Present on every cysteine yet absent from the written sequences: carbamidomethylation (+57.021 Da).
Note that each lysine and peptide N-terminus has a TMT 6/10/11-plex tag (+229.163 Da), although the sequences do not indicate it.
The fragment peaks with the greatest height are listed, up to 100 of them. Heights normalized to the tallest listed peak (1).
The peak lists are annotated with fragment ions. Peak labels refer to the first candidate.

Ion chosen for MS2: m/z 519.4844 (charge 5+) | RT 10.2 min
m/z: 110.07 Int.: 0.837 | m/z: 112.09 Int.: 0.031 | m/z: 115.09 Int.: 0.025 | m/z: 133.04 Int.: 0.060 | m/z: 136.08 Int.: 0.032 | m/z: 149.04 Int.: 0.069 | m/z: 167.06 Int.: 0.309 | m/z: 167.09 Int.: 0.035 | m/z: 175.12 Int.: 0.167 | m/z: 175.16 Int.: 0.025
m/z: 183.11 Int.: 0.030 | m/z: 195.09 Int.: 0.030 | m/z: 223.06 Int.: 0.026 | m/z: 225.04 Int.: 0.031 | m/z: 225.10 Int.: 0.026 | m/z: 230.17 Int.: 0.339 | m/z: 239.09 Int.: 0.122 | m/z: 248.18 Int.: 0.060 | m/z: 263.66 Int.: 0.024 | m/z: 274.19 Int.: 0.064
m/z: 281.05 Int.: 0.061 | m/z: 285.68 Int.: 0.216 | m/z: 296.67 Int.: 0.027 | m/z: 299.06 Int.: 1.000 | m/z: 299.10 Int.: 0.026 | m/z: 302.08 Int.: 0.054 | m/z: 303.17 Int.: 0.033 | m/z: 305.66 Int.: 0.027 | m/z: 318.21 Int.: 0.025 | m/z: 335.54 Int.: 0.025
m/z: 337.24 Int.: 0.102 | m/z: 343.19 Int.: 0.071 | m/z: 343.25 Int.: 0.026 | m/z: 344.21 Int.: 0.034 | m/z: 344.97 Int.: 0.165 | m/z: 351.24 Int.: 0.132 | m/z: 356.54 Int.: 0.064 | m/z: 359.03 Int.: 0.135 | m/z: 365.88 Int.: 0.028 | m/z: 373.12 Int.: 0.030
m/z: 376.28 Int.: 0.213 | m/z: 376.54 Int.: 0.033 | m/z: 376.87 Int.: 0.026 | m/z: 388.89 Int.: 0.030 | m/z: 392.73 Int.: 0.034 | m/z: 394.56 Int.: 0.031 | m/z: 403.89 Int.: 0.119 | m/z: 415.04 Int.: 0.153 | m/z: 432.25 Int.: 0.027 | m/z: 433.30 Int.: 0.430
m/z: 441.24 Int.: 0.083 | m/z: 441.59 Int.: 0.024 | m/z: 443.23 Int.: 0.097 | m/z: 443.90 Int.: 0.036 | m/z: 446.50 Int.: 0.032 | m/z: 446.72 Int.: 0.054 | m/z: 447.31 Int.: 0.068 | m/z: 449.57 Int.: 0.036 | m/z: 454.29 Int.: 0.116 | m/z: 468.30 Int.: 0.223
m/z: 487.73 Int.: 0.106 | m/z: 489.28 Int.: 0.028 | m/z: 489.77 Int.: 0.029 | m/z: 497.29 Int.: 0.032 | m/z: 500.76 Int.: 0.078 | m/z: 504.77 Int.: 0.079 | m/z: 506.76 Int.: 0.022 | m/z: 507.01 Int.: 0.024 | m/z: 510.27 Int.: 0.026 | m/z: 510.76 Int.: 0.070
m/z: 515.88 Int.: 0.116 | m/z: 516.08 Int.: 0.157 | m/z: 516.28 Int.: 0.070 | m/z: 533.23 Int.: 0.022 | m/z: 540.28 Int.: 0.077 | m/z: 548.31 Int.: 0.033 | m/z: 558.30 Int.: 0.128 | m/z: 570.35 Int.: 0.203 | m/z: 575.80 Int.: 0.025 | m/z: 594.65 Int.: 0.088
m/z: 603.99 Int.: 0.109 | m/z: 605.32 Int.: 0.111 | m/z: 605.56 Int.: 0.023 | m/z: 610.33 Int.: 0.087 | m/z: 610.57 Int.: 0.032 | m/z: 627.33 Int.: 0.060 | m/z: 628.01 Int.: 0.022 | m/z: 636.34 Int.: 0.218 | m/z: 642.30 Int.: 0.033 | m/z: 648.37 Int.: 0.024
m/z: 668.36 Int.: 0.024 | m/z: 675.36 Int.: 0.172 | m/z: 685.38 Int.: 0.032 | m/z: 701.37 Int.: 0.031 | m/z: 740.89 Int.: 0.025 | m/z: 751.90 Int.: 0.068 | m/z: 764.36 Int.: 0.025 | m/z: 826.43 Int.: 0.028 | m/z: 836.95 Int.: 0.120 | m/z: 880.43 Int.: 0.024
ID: no peptide assigned

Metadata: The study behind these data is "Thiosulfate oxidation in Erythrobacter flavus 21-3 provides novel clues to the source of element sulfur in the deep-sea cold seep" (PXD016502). Source species: Qipengyuania flava. The digesting enzyme was trypsin. Instrument: Q Exactive Plus (fragmentation by HCD).